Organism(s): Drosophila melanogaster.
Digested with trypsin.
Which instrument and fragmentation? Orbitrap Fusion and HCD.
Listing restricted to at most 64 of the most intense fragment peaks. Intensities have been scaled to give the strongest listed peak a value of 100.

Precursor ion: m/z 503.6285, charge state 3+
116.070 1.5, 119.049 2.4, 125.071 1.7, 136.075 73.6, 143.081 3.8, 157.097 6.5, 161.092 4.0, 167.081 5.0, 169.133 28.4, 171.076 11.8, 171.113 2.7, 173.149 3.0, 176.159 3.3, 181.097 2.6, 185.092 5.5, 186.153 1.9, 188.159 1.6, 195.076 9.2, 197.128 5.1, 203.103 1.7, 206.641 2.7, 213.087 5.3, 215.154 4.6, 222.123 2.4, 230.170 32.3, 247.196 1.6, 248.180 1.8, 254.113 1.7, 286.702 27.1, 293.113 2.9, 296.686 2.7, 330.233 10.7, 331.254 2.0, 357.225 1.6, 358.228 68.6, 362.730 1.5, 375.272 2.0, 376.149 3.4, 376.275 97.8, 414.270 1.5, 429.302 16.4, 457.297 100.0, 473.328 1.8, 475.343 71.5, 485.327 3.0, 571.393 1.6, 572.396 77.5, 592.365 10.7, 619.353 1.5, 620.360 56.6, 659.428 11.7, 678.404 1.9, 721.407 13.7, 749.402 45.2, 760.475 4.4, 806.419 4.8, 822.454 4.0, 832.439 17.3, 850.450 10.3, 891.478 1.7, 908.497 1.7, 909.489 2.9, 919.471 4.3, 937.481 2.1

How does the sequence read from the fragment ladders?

With m/z 503.6285 and charge 3+, the precursor has a neutral mass of 1507.864 Da.

y series, reading in from the C-terminus, initial value water plus a proton (19.018):
y1 376.275: +357.257 = K(+229.16)
y2 475.343: +99.068 = V
y3 572.396: +97.053 = P
y4 659.428: +87.032 = S
y5 760.475: +101.047 = T
How far from the last y ion to MH+? 748.40 = an unresolved gap

b series, reading in from the N-terminus, initial value a proton (1.007):
b1 358.228: +357.221 = Q with the terminal +229.16
b2 457.297: +99.069 = V
b3 620.360: +163.063 = Y
b4 749.402: +129.042 = E
b5 850.450: +101.048 = T
b6 937.481: +87.031 = S
MH+ minus water minus the last b ion: 553.38 = an unresolved gap

[TMT6plex]-QVYETSPVK[TMT6plex] is the matched peptide, and its calculated mass is 1507.865 Da.

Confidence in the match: 99%
Marked peaks:
136.075 Y immonium
157.097 int(SP-CO)
167.081 int(SP-H2O)
169.133 int(PV-CO)
185.092 int(SP)
197.128 int(PV)
230.170 whole tag
286.702 y3 2+
293.113 int(YE)
330.233 a1
358.228 b1
376.275 y1
429.302 a2
457.297 b2
475.343 y2
572.396 y3
592.365 a3
620.360 b3
659.428 y4
721.407 a4
749.402 b4
760.475 y5
822.454 a5
832.439 b5-H2O
850.450 b5
909.489 a6
919.471 b6-H2O
937.481 b6